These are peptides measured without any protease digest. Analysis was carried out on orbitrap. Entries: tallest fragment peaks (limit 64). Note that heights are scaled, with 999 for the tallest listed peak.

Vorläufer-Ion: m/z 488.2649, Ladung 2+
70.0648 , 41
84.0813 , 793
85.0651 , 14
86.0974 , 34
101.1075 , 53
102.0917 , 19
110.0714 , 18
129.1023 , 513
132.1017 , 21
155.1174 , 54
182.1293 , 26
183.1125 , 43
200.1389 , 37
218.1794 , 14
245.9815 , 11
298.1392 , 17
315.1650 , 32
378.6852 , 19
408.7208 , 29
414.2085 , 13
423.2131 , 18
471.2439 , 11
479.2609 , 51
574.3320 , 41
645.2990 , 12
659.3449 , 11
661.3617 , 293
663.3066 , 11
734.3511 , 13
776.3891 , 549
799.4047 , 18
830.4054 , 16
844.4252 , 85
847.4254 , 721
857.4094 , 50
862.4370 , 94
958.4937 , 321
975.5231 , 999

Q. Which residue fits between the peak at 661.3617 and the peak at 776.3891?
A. The spacing comes out at 115.0274. That corresponds to aspartate (D), residue mass 115.0269.

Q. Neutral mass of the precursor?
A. Subtract 1.00728 from the m/z and multiply the result by 2: 974.515 Da.

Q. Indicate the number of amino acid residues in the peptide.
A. The peptide has 9 residues.

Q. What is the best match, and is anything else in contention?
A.
#1 KADSTRNAL, firm

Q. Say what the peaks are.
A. y1 132.1017; y5 574.3320; y6 661.3617; y7 776.3891; y8 847.4254; b2 200.1389; b3 315.1650; b6 659.3449; b8 844.4252; y8-NH3 830.4054; b2-H2O 182.1293; b2-NH3 183.1125; b3-NH3 298.1392; b7-NH3 2+ 378.6852; a1 101.1075; parent-H2O 2+ 479.2609; parent 975.5231; imm(K-NH3) 84.0813; imm(L/I) 86.0974

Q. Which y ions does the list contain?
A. y1, y5, y6, y7 and y8.